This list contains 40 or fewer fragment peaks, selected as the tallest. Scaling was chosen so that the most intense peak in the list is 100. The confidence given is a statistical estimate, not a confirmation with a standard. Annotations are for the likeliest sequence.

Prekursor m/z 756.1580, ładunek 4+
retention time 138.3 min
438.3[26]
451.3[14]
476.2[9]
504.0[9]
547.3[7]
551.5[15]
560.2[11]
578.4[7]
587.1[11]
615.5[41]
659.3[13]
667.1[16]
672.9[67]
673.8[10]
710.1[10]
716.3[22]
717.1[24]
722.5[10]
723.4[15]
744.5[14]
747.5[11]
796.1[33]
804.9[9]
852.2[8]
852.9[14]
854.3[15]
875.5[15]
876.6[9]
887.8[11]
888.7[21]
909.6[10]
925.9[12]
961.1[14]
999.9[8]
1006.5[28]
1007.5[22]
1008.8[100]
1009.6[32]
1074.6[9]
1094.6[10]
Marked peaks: 451.3 = y_1 +K[+304.2071], 551.5 = y_7^2, 615.5 = y_9^2 +GA, 722.5 = y_11^2 +TL, 796.1 = y_12^2 +F, 852.9 = y_13^2 +L, 1008.8 = y_16^2 +PSQ, 672.9 = y_16^3, 547.3 = b_2 +[+304.2071]-LE, 875.5 = b_5 +AQE, 1006.5 = b_6 +M, 925.9 = b_14^2, 961.1 = b_15^2 +A, 876.6 = b_5 13C, 1007.5 = b_6 13C
Peptide matches:
  [+304.2071]-LEAQEMPSQLFTLGASEHSPLK[+304.2071] - 90%
Mods: a TMTpro tag on the N-terminus and a TMTpro tag on K22 | Monoisotopic mass: 3020.6138 Da | Error: -3.6 ppm | Share of listed intensity explained: 54% | Cleavages seen: 10 of 21 | Protein: Nectin-2 (NECTIN2, Q92692) | Measured neutral mass: 3020.603 Da | Residues the ladder does not order: L1-E2, A3-E5, P7-Q9, T12-L13, S16-L21

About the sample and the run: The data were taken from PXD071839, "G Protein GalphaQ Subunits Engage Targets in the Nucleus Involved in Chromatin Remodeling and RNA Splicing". This sample is of Homo sapiens origin. Sample conditions: strain: HEK293A; material: cells; extract: streptavidin pulldown of biotinylated proteins; multiplexed conditions: Galphaq(Q209L)-TurboID, Galphaq(wild type)-TurboID, TurboID-CaaX control. Proteins were cut into peptides with trypsin. How were the spectra acquired? On Orbitrap Fusion, using CID. The fragment scans are low resolution (about ±0.5 m/z).